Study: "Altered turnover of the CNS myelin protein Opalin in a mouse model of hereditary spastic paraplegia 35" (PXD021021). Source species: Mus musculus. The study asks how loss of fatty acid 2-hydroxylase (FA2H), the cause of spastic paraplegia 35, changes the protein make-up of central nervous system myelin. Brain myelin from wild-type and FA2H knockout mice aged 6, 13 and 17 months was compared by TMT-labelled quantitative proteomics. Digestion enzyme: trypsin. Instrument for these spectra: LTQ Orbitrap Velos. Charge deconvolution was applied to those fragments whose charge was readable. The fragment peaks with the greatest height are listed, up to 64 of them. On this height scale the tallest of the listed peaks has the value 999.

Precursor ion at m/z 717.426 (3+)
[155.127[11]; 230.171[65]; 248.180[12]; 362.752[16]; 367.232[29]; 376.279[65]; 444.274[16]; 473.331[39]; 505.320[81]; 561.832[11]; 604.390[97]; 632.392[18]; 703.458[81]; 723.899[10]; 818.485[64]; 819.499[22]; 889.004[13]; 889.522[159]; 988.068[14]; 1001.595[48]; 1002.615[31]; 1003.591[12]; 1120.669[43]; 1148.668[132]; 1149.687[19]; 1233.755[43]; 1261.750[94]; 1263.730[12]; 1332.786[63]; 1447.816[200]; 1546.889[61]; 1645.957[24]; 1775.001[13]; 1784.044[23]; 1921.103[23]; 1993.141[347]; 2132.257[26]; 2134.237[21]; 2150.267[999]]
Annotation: 230.17 whole tag | 362.75 b2²⁺ | 367.23 b1 | 376.28 y1 | 505.32 y2 | 604.39 y3 | 703.46 y4 | 818.49 y5 | 889.52 y6 | 1001.60 b4 | 1002.62 y7 | 1120.67 a5 | 1148.67 b5 | 1149.69 y8 | 1233.76 a6 | 1261.75 b6 | 1263.73 y9 | 1332.79 b7 | 1447.82 b8 | 1546.89 b9 | 1645.96 b10 | 1775.00 b11 | 1784.04 y11 | 2150.27 parent
Shortlist:
* [+229.1629]-HK[+229.1629]YNFIADVVEK[+229.1629]	0.99
PTMs: a TMT 6/10/11-plex tag on the N-terminus, a TMT 6/10/11-plex tag on K2 and a TMT 6/10/11-plex tag on K12 | Chemical formula: C92[13C]12H163N20[15N]3O25 | Calculated mass: 2149.2504 Da | Explained intensity: 81% | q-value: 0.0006 | Protein match: Serine protease HTRA1 (Htra1, Q9R118) | Location: 167-178 | Observed mass: 2149.256 Da